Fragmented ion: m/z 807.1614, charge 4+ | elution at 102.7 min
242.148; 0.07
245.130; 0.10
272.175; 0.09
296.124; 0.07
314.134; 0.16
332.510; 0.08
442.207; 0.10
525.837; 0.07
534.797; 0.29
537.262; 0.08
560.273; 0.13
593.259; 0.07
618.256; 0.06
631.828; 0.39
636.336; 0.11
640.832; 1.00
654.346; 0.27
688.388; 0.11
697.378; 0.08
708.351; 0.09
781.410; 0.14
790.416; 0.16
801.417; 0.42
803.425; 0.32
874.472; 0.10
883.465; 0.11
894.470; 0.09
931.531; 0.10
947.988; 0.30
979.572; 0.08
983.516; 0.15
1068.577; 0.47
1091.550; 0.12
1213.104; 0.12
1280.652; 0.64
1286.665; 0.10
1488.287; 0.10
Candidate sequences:
1) VAAPDTVFPFSQAESVWLPN[Deamidated]HKDVLETAR (0.90)
Theoretical neutral mass: 3224.6142 Da | Explained intensity: 86% | Cleavages seen: 13 of 28 | Protein: Pyruvate dehydrogenase E1 component subunit beta (pdhB, P21882) | Protein positions: 292-320
Fragment matches: 242.148 (b3+), 245.130 (internal FP), 296.124 (internal PDT-H2O), 314.134 (internal PDT), 534.797 (y9++), 537.262 (b6-H2O+), 560.273 (internal PDTVF), 631.828 (y11-H2O++), 636.336 (b7-H2O+), 640.832 (y11++), 654.346 (b7+), 688.388 (y6+), 697.378 (y12++), 781.410 (y13-H2O++), 790.416 (y13++), 801.417 (b8+), 803.425 (y7+), 874.472 (y15-H2O++), 883.465 (y15++), 931.531 (y8+), 947.988 (y16++), 983.516 (y17++), 1068.577 (y9+), 1213.104 (y21++), 1280.652 (y11+), 1286.665 (y22++)

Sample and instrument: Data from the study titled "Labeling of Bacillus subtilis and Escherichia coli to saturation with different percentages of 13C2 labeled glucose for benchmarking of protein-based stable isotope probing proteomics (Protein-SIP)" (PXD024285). The study's record names Escherichia coli and Bacillus subtilis subsp. subtilis 6051-HGW. Experimental condition: strain: ATCC 6051; material: cells; medium: Bacillus minimal medium with glucose; treatment: glucose-2-13C labeling; dose: 0% 13C2 glucose (natural abundance). enzyme=trypsin. Run on Q Exactive Plus, fragmented with HCD.